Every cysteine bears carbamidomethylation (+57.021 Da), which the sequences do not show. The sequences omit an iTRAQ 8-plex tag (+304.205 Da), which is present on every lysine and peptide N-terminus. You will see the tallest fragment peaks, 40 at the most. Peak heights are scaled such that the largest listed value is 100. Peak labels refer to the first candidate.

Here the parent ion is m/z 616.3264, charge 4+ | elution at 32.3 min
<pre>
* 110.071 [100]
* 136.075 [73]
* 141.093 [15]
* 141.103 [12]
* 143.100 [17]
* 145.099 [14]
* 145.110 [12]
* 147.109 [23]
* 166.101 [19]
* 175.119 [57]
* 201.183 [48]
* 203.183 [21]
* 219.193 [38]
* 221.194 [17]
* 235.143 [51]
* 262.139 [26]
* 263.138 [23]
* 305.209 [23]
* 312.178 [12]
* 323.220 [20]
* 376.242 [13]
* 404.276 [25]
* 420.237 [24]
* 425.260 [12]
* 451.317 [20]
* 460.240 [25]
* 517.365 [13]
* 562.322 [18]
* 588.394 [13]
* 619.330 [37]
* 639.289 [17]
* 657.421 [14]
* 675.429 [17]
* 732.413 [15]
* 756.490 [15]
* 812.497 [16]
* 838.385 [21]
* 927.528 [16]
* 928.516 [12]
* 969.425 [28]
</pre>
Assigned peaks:
175.119,y1 +R
312.178,y2 +H
425.260,y3 +L
562.322,y4 +H
619.330,b4
732.413,b5 +I
110.071,H immonium
305.209,intact tag
Likeliest peptide: AGADIISVHCEAASTIHLHR - 0.90
Modified residues: only the fixed ones; Calculated mass: 2461.2803 Da; Bonds covered: 6 of 19; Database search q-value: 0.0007; Precursor neutral mass: 2461.276 Da; Residues the ladder does not order: A1-D4, I6-I16

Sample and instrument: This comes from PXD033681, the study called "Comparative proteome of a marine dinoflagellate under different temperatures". The biological source of the sample is Prorocentrum donghaiense. Trizol protein extraction, reduction/alkylation, trypsin digestion, C18 desalting, iTRAQ 8-plex labelling, high-pH reversed-phase fractionation, nano-LC-MS/MS on a Q Exactive. Proteolysis was carried out with trypsin. Measured on Q Exactive (HCD).